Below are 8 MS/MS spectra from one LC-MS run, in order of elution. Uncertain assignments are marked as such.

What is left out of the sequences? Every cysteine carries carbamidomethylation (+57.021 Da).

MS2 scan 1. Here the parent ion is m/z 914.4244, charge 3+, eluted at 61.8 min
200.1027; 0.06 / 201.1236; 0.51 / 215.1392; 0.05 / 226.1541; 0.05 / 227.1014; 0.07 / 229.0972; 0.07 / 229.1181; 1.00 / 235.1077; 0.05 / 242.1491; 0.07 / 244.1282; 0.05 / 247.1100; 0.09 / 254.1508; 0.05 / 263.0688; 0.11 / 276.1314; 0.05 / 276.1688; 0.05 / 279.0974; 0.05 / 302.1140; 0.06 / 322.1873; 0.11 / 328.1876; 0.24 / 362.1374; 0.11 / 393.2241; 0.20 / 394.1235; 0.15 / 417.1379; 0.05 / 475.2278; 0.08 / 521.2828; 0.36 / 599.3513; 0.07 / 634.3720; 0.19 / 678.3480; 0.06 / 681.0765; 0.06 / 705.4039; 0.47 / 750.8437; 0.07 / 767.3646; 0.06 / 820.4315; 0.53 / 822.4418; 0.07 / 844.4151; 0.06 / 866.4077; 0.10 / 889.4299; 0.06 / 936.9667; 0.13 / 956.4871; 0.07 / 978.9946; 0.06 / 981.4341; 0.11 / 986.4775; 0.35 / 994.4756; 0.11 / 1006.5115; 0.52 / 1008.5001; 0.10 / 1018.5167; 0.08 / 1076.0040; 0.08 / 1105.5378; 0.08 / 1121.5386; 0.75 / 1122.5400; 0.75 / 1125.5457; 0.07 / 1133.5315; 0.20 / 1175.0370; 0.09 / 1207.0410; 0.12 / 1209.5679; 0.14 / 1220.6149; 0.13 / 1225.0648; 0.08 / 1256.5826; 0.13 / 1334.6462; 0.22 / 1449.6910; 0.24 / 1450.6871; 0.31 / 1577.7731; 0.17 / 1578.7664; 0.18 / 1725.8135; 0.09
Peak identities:
y2 +FR	322.1873
y3 +A	393.2241
y4 +Q	521.2828
y5 +I	634.3720
y6 +A	705.4039
y7 +D	820.4315
y8 +W	1006.5115
y9 +D	1121.5386
y10 +V	1220.6149
y11 +N	1334.6462
y12 +D	1449.6910
y13 +K	1577.7731
b2 +VE	229.1181
b3 +V	328.1876
b4 +M[Oxidation]	475.2278
a2	201.1236
QA internal	200.1027
IQ internal	242.1491
KD internal	244.1282
VM[Oxidation] internal	247.1100
M[Oxidation]D internal	263.0688
FK internal	276.1688
DY internal	279.0974
DW internal	302.1140
VM[Oxidation]D internal	362.1374
DYD internal	394.1235
DWD internal	417.1379
y9 isotope	1122.5400
y12 isotope	1450.6871
y13 isotope	1578.7664
Matches: {"VEVM[Oxidation]DYDFFKDNVDWDAIQAFR at M+2": "high"}
Theoretical neutral mass: 2738.2323 Da | Explained intensity: 72% | Bond coverage: 15 of 21 | Protein match: Pyruvate:ferredoxin oxidoreductase (nifJ, E6MEU9) | Residues whose order the peaks leave open: V1-E2, D5-F9, F21-R22

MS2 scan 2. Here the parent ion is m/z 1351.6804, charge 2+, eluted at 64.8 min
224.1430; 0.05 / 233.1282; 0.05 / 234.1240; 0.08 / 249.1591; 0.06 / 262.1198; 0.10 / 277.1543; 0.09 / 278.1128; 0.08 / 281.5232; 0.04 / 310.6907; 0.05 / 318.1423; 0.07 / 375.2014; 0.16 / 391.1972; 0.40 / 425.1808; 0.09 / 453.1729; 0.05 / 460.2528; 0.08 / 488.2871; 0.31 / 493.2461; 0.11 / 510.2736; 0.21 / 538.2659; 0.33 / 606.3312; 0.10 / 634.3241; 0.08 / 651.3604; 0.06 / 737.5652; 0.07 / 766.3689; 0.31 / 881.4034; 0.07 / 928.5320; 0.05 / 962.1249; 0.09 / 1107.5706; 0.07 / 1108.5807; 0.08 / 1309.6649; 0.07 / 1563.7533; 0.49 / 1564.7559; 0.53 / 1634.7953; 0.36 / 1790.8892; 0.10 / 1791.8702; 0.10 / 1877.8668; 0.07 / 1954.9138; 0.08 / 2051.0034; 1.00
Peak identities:
y4	488.2871
y6 +YD	766.3689
y7 +D	881.4034
y9 +LI	1107.5706
y13	1563.7533
y14 +A	1634.7953
y16 +GV	1790.8892
y18 +PY	2051.0034
b2 +LY	277.1543
b3 +N	391.1972
b4 +F	538.2659
b5 +I	651.3604
b5-NH3	634.3241
a2	249.1591
a4	510.2736
NF-CO internal	234.1240
NF internal	262.1198
YN internal	278.1128
NFI internal	375.2014
YNF internal	425.1808
y9 isotope	1108.5807
y13 isotope	1564.7559
Matches: {"LYNFIPYGVAPETELIDYDAIER at M+1": "very high"}
Theoretical neutral mass: 2700.3323 Da | Explained intensity: 81% | Bond coverage: 11 of 22 | Protein match: Serine hydroxymethyltransferase (glyA, E6MI30) | Residues whose order the peaks leave open: L1-Y2, P6-Y7, G8-V9, P11-E14, Y18-D19, A20-R23

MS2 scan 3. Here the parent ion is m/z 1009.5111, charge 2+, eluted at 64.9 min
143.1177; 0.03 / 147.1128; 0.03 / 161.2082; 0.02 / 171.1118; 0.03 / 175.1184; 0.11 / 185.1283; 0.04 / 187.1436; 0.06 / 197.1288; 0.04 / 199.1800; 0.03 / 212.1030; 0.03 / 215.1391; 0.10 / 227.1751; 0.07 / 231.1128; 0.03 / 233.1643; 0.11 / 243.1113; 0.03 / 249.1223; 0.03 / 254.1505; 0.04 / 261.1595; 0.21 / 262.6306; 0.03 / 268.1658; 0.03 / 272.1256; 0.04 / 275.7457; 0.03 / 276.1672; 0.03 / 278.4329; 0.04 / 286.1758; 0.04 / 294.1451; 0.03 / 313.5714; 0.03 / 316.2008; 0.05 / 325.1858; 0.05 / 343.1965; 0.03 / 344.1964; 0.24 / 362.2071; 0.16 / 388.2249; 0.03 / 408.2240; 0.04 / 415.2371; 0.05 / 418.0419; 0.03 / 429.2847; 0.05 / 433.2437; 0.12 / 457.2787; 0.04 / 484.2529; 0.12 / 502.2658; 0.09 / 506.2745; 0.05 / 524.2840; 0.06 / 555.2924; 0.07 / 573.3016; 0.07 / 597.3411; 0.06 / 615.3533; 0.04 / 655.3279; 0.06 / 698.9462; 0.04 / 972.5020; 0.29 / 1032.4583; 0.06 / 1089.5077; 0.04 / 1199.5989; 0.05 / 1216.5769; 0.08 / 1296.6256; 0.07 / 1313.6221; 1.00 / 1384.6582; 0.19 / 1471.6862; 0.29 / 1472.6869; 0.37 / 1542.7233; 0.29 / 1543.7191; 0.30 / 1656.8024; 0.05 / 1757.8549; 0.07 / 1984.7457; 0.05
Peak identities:
y1 +R	175.1184
y2 +T	276.1672
y4 +FT	524.2840
y5 +M	655.3279
y8 +GFL	972.5020
y10 +ED	1216.5769
y11 +P	1313.6221
y12 +A	1384.6582
y13 +S	1471.6862
y14 +A	1542.7233
b2 +IF	261.1595
b3 +T	362.2071
y4-H2O	506.2745
b3-H2O	344.1964
b4-H2O	457.2787
b6-H2O	615.3533
a2	233.1643
IA internal	185.1283
TI-CO internal	187.1436
TI-H2O internal	197.1288
TI internal	215.1391
FT-H2O internal	231.1128
FT internal	249.1223
TIA-H2O internal	268.1658
TIA internal	286.1758
IASA internal	343.1965
FTIA internal	433.2437
y13 isotope	1472.6869
y14 isotope	1543.7191
Matches: {"IFTIASAPEDGFLMFTTR at M+1": "very high"}
Theoretical neutral mass: 2016.0026 Da | Explained intensity: 73% | Bond coverage: 12 of 17 | Protein match: Oxidoreductase NAD-binding domain protein (HMP0721_1770, E6MID5) | Residues whose order the peaks leave open: I1-F2, E9-D10, G11-L13, F15-T16

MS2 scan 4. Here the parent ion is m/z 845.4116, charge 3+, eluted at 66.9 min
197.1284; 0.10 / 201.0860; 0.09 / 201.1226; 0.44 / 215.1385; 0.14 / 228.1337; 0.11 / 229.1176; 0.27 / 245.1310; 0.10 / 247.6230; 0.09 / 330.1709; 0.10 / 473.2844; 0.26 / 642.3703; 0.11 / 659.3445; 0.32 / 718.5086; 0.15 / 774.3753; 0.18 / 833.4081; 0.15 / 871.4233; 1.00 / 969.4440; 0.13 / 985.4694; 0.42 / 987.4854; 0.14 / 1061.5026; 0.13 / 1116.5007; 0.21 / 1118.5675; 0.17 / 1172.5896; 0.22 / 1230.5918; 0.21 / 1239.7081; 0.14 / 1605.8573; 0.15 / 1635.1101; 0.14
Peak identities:
y4	473.2844
y6 +AD	659.3445
y6++	330.1709
y7 +D	774.3753
y8 +P	871.4233
y9 +N	985.4694
y10 +M	1116.5007
b2 +SL	201.1226
b11	1172.5896
LT-H2O internal	197.1284
LT internal	215.1385
LN internal	228.1337
LM internal	245.1310
Matches: {"SLTDNPFGLNLMLMNPDADNIAR at M+2": "moderate", "SLTDNPFGLN[Deamidated]LMLMNPDADNIAR at M+1": "very low"}
Either deamidation, or the instrument picked a heavier isotope.
Protein match: Probable nitronate monooxygenase (HMP0721_1675, E6MHX0)

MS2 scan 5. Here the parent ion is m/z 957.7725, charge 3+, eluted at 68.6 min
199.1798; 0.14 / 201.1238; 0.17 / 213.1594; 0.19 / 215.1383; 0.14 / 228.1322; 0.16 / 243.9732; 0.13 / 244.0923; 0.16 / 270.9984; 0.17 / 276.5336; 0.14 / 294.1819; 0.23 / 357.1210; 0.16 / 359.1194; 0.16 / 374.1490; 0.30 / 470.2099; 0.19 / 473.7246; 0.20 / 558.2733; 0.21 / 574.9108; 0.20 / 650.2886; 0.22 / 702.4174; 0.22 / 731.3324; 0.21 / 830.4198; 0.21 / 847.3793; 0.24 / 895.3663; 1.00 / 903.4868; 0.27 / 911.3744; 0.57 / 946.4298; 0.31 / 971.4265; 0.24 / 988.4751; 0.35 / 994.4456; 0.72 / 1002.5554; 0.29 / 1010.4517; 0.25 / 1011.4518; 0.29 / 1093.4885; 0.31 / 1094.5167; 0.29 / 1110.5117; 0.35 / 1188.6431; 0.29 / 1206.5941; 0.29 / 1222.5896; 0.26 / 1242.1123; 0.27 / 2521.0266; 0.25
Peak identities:
y5	650.2886
y8 +GGM	895.3663
y9 +V	994.4456
y11 +LV	1206.5941
b3 +CVN	374.1490
b5 +LA	558.2733
b9	988.4751
b3-NH3	357.1210
b4-NH3	470.2099
b9-NH3	971.4265
AGD internal	244.0923
GDAD internal	359.1194
Matches: {"CVNLAADMIM[Oxidation]AGDADVLVVGGMENMTR at M+2": "moderate", "CVNLAADMIMAGDADVLVVGGM[Oxidation]ENMTR at M+2": "very low", "CVNLAADM[Oxidation]IMAGDADVLVVGGMENMTR at M+2": "very low"}
The doubt is over which residue is modified.
Protein match: Acetyl-CoA acetyltransferase (HMP0721_1667, E6MHW2)

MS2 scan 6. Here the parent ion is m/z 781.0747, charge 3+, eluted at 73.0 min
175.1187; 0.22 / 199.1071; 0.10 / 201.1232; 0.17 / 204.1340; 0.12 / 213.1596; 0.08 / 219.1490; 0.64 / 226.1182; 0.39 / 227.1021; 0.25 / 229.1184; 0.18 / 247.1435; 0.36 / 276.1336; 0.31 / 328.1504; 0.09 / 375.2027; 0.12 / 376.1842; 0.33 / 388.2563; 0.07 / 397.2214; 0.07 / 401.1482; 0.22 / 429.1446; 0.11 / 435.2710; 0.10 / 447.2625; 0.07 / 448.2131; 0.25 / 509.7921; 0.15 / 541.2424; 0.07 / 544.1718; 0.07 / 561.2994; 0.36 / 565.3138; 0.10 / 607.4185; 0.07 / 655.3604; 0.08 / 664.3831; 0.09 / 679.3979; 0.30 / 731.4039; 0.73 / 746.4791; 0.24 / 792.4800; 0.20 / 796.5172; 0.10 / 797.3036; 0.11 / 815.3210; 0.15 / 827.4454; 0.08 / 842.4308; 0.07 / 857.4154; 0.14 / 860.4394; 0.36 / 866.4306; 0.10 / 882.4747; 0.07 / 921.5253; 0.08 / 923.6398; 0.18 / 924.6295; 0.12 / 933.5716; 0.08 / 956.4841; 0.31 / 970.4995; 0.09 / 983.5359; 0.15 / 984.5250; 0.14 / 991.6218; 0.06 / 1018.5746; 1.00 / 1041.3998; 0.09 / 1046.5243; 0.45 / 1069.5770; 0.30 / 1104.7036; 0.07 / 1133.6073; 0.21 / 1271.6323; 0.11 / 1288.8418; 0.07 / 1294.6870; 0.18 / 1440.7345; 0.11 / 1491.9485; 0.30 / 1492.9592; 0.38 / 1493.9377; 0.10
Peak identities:
y1 +R	175.1187
y4 +SAD	448.2131
y5 +L	561.2994
y7 +GI	731.4039
y8 +E	860.4394
y9 +W	1046.5243
y11 +PQ	1271.6323
b6	664.3831
b7 +Y	827.4454
b8 +E	956.4841
b9 +L	1069.5770
b11 +PQ	1294.6870
y8-H2O	842.4308
PWL internal	397.2214
PQWE internal	541.2424
PAPWL internal	565.3138
Matches: {"VPAPWLYELPQWEGILSADR at M+1": "very high"}
Theoretical neutral mass: 2339.1950 Da | Explained intensity: 30% | Bond coverage: 10 of 19 | Protein match: SEC-C domain-containing protein (HMP0721_1589, E6MI56) | Residues whose order the peaks leave open: V1-L6, P10-Q11, G14-I15, S17-D19

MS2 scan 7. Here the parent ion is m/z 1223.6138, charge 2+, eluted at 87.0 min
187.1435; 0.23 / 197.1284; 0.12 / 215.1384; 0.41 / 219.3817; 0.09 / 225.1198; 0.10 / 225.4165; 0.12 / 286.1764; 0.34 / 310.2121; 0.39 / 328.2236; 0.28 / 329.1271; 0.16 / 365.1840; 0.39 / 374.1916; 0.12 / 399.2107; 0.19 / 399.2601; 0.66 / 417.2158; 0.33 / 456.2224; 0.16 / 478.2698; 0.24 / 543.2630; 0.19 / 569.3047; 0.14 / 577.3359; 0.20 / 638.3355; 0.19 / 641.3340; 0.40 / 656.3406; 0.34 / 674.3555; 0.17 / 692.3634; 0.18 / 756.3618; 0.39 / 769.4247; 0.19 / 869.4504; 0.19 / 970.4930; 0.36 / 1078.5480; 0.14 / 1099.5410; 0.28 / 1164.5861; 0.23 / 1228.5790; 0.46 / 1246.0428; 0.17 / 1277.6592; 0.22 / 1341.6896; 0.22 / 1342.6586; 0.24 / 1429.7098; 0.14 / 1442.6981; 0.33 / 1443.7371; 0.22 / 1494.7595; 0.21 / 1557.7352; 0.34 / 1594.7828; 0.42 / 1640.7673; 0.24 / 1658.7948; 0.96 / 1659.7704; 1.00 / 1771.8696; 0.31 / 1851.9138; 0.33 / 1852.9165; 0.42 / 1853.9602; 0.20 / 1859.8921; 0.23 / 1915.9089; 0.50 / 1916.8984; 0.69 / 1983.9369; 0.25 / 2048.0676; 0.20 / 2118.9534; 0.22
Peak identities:
y3 +M[Oxidation]AK	365.1840
y4 +L	478.2698
y5 +Y	641.3340
y6 +D	756.3618
y7 +I	869.4504
y8 +T	970.4930
y9 +E	1099.5410
y10 +E	1228.5790
y12 +TI	1442.6981
y13 +D	1557.7352
y14 +T	1658.7948
y15 +I	1771.8696
y17 +GS	1915.9089
b2 +IT	215.1384
b3 +I	328.2236
b4 +A	399.2601
b7 +MGS	674.3555
y5-CH4SO	577.3359
y6-CH4SO	692.3634
y10-CH4SO	1164.5861
y11-CH4SO	1277.6592
y14-CH4SO	1594.7828
y14-H2O	1640.7673
y17-CH4SO	1851.9138
b2-H2O	197.1284
b3-H2O	310.2121
b7-H2O	656.3406
b8-H2O	769.4247
a2	187.1435
TIA internal	286.1764
TIAM internal	417.2158
y17-CH4SO isotope	1852.9165
y17 isotope	1916.8984
Matches: {"ITIAMGSITDTIEETIDYLM[Oxidation]AK at M+1": "very high"}
Theoretical neutral mass: 2444.2066 Da | Explained intensity: 70% | Bond coverage: 16 of 21 | Protein match: Pyruvate:ferredoxin oxidoreductase (nifJ, E6MEU9) | Residues whose order the peaks leave open: I1-T2, G6-S7, T11-I12, M20-K22

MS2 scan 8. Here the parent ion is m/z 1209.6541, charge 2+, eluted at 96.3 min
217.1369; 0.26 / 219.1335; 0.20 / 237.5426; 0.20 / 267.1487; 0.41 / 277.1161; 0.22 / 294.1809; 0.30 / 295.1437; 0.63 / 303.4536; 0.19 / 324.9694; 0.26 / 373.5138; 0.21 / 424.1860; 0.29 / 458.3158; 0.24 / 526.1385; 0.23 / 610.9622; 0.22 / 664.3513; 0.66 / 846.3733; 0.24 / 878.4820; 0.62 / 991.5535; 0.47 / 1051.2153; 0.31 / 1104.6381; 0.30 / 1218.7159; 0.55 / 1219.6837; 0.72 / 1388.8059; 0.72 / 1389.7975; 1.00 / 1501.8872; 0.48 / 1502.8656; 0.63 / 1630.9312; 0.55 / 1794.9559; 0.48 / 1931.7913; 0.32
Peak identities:
y6	664.3513
y8 +TI	878.4820
y9 +L	991.5535
y10 +I	1104.6381
y11 +N	1218.7159
y13 +GI	1388.8059
y14 +L	1501.8872
y15 +E	1630.9312
b2 +FF	295.1437
b3 +E	424.1860
a2	267.1487
FE internal	277.1161
y13 isotope	1389.7975
Matches: {"FFESLYELGINILTISTSEIK at M+1": "moderate", "FFESLYELGIN[Deamidated]ILTISTSEIK": "very low"}
Either deamidation, or the instrument picked a heavier isotope.
Protein match: Aspartokinase (HMP0721_0384, E6MEF1)

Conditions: Species in the dataset: Anaerostipes caccae and Pseudoramibacter alactolyticus. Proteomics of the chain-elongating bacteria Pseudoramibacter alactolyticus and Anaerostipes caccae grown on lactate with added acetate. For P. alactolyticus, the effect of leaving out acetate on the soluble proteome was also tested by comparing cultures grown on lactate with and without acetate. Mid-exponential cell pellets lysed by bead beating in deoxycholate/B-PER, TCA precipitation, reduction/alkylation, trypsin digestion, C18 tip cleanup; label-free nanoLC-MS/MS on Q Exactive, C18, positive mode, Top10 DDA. The sample: material: cells; time: mid-exponential phase. The enzyme used for digestion was trypsin. Instrument and fragmentation method: Q Exactive, HCD.